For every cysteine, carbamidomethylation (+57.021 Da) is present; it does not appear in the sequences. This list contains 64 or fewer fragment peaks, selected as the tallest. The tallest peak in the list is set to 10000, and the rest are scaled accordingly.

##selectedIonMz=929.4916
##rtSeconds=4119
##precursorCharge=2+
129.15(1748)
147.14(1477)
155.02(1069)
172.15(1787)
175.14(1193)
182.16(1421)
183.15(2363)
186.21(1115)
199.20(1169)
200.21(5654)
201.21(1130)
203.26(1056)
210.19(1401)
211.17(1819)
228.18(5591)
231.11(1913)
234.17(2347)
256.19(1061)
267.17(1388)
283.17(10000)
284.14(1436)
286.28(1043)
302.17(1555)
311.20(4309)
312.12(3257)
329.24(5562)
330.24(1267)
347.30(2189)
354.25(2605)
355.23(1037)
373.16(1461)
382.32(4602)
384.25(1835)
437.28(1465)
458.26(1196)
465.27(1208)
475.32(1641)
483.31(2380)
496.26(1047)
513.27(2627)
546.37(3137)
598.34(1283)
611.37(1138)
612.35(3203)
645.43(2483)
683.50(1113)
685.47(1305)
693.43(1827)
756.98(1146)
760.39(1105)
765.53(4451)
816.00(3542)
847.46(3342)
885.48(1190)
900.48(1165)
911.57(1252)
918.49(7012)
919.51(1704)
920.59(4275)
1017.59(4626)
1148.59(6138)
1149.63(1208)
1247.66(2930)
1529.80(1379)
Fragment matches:
ion	m/z
y1 +K	147.14
y2 +S	234.17
y3 +L	347.30
y4 +Q	475.32
y5 +A	546.37
y6 +V	645.43
y7 +D	760.39
y8 +S	847.46
y9 +A	918.49
y10 +V	1017.59
y11 +M	1148.59
y12 +V	1247.66
y15 +PGQ	1529.80
y15^2+	765.53
y16^2+ +T	816.00
b2 +QV	228.18
b3 +T	329.24
b5 +PG	483.31
b6 +Q	611.37
y1-H2O	129.15
y4-NH3	458.26
y9-H2O	900.48
b2-H2O	210.19
b2-NH3	211.17
b3-H2O	311.20
b5-H2O	465.27
b7-NH3	693.43
a2	200.21
precursor-H2O^2+	920.59
y9 isotope	919.51
y11 isotope	1149.63
Possible sequences: {"QVTPGQVMVASDVAQLSK": "98%"}
Modifications: none
Elemental formula: C79H136N22O27S
Calculated mass: 1856.9666 Da
Mass error: +1.1 ppm
Matched intensity: 59%
Observed mass: 1856.969 Da
Residues the ladder does not order: Q1-V2, P4-G5

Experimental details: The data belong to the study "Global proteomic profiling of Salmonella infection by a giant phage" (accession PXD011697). The sample material stems from Salmonella phage SPN3US. Sample details: material: cells; medium: M9CA medium with glucose. The protease used was trypsin. Instrument for these spectra: Orbitrap Fusion Lumos. Fragment masses are of low resolution, good to about 0.5 m/z.